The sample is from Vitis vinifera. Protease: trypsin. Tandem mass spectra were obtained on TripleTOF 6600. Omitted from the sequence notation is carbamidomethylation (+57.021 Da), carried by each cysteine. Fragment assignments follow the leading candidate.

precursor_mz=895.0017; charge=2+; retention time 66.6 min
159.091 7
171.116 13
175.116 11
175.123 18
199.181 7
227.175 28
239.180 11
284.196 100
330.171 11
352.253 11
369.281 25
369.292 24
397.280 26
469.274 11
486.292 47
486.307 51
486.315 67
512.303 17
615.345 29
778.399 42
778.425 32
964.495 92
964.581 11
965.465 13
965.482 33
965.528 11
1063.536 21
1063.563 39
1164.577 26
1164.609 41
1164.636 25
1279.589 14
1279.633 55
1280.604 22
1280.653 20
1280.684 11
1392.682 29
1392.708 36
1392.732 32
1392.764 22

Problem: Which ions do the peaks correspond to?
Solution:
y1: 175.116
y4: 486.307
y5: 615.345
y6: 778.399
y7: 964.495
y8: 1063.563
y9: 1164.609
y10: 1279.633
y11: 1392.708
b2: 171.116
b3: 284.196
b4: 397.280
y4-NH3: 469.274
a4: 369.281
internal IL-CO: 199.181
internal IL: 227.175
internal LDT: 330.171
imm W: 159.091
y10 iso1: 1280.653

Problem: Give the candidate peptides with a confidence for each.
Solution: IGILLDTVWYEPLTR
Estimated confidence: 99%

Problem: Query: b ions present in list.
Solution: b2, b3 and b4.

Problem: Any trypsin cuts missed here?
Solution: There are none.